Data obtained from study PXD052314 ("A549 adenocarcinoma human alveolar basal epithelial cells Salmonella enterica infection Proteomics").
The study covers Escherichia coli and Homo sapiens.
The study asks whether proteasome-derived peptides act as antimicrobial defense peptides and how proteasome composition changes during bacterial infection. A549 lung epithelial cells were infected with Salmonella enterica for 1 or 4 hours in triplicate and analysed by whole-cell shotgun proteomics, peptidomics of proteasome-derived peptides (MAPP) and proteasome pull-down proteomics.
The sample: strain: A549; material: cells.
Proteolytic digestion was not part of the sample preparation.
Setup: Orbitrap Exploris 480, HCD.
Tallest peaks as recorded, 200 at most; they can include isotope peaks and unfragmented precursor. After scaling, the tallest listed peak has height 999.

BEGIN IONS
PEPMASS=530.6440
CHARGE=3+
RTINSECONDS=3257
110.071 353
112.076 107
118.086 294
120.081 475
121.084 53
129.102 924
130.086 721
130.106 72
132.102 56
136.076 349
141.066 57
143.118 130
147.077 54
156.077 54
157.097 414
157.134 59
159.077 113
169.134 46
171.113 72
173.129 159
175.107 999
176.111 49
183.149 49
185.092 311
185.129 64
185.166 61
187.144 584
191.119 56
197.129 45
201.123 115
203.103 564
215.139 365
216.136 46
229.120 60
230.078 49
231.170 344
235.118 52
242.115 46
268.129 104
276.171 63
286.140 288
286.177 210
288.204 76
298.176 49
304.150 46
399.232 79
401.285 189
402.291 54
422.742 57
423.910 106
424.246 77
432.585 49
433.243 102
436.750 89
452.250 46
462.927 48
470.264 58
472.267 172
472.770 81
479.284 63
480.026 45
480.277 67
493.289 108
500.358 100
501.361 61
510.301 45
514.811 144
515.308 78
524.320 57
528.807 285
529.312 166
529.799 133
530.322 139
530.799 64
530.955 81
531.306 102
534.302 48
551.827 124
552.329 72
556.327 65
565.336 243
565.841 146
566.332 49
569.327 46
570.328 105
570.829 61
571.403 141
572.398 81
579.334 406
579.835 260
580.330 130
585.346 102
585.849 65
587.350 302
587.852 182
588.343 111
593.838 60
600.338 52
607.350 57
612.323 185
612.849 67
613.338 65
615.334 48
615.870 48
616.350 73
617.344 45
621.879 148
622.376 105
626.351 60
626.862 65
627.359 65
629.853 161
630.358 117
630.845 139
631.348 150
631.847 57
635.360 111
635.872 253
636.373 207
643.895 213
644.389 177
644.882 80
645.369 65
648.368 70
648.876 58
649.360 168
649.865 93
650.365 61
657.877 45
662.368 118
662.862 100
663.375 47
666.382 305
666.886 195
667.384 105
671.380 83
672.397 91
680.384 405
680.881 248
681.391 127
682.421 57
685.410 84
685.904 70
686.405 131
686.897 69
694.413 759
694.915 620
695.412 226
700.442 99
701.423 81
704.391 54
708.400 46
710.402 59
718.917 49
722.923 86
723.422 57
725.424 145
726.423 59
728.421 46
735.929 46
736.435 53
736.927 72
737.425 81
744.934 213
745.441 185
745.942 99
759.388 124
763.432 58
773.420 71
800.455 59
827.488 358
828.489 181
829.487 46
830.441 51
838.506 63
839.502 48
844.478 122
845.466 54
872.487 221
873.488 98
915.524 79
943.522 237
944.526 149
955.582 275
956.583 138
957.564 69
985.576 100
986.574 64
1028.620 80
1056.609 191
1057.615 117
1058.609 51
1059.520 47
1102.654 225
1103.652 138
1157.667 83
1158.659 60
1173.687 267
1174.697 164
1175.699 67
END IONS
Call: TTTLAFKFRHGVIV (secure, 99%)
PTMs: none
Calculated monoisotopic mass: 1588.9089 Da
Matched intensity: 38%
Bond coverage: 11 of 13
Species: Homo sapiens
Order taken from the database: F8-R9, H10-G11
Peak annotations:
118.086: y_1 +V
231.170: y_2 +I
524.320: y_5 +HGV
827.488: y_7 +FR
955.582: y_8 +K
1102.654: y_9 +F
551.827: y_9++
1173.687: y_10 +A
587.350: y_10++
643.895: y_11++ +L
694.413: y_12++ +T
744.934: y_13++ +T
203.103: b_2 +TT
304.150: b_3 +T
763.432: b_7
630.845: b_11++
680.384: b_12++ +V
736.927: b_13++ +I
685.410: y_12-H2O++
735.929: y_13-H2O++
185.092: b_2-H2O
286.140: b_3-H2O
470.264: b_5-H2O
671.380: b_12-H2O++
175.107: a_2
286.177: internal-TLA
433.243: internal-TLAF
569.327: internal-KFRH
110.071: immonium H
120.081: immonium F
121.084: immonium F isotope
176.111: a_2 isotope
552.329: y_9++ isotope
587.852: y_10++ isotope
631.348: b_11++ isotope
631.847: b_11++ 2nd isotope
680.881: b_12++ isotope
694.915: y_12++ isotope
695.412: y_12++ 2nd isotope
736.435: y_13-H2O++ isotope
737.425: b_13++ isotope
745.441: y_13++ isotope
745.942: y_13++ 2nd isotope
828.489: y_7 isotope
829.487: y_7 2nd isotope
956.583: y_8 isotope
1103.652: y_9 isotope
1174.697: y_10 isotope
1175.699: y_10 2nd isotope